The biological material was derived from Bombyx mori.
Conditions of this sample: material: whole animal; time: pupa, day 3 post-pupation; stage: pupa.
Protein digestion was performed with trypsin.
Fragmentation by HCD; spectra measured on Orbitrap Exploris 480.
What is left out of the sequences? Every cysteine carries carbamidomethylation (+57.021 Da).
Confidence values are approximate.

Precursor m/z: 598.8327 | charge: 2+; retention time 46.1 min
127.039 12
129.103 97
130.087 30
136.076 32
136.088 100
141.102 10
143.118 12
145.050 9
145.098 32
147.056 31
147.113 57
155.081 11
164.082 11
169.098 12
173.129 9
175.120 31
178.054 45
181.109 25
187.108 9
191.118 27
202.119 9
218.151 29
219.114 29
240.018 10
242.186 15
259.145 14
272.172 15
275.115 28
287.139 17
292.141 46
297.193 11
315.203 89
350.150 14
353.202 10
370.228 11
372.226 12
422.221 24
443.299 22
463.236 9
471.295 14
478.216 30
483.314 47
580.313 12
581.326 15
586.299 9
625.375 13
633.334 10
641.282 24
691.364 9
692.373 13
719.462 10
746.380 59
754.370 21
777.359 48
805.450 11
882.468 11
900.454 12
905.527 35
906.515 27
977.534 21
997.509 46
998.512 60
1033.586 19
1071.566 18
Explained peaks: 147.113 y1 +K, 218.151 y2 +A, 315.203 y3 +P, 443.299 y4 +K, 905.527 y7 +WYL, 1033.586 y8 +Q, 164.082 b1 +(+26.02)-H, 292.141 b2 +Q, 478.216 b3 +W, 641.282 b4 +Y, 754.370 b5 +L, 882.468 b6 +K, 129.103 y1-H2O, 130.087 y1-NH3, 297.193 y3-H2O, 275.115 b2-NH3, 136.088 a1, 463.236 int(WYL), 136.076 Imm-Y
Call: (+26.02)-HQWYLKPAK (70%); alternatively anything else (30%)